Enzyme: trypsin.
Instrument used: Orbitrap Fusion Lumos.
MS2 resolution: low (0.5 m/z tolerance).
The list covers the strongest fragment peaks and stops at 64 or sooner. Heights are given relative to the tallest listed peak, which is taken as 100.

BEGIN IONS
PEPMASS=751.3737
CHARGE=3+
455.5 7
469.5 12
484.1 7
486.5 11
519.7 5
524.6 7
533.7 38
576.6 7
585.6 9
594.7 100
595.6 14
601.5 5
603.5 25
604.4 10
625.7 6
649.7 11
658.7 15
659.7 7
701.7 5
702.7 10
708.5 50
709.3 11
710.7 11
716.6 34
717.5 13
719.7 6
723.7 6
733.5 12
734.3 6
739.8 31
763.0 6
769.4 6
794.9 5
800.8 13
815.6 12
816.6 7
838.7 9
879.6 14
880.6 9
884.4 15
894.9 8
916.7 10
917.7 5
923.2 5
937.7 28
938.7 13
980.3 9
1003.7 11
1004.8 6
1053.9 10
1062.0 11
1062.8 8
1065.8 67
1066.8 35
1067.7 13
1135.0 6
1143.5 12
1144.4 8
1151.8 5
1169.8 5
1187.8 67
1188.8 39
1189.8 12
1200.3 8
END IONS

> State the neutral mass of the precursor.
First m/z − 1.00728, then × 3: 2251.099 Da.

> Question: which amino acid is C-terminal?
K, that is, lysine.

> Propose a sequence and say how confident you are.
1) ITGHSVQDVQPSSTVDDPEIK (99%)

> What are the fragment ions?
486.5 (y4+), 601.5 (y5+), 716.6 (y6+), 815.6 (y7+), 916.7 (y8+), 1003.7 (y9+), 1187.8 (y11+), 594.7 (y11++), 658.7 (y12++), 723.7 (b7+), 838.7 (b8+), 937.7 (b9+), 1065.8 (b10+), 533.7 (b10++), 625.7 (b12++), 719.7 (b14++), 884.4 (b17++), 1053.9 (b20++), 585.6 (y11-H2O++), 649.7 (y12-H2O++), 710.7 (b14-H2O++), 469.5 (y4-NH3+ or b9++), 717.5 (y6+ isotope), 816.6 (y7+ isotope), 917.7 (y8+ isotope), 938.7 (b9+ isotope), 1004.8 (y9+ isotope), 1066.8 (b10+ isotope), 1188.8 (y11+ isotope)

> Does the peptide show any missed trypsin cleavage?
Count: 0.

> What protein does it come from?
ERBB-3 BINDING PROTEIN 1 (SELMODRAFT_127648, D8SXZ2), residues 330 to 350 (other genes whose proteins hold it: 1).

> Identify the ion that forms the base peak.
For m/z 594.7, the assignment is y11++: the last 11 residues (PSSTVDDPEIK), charge 2+.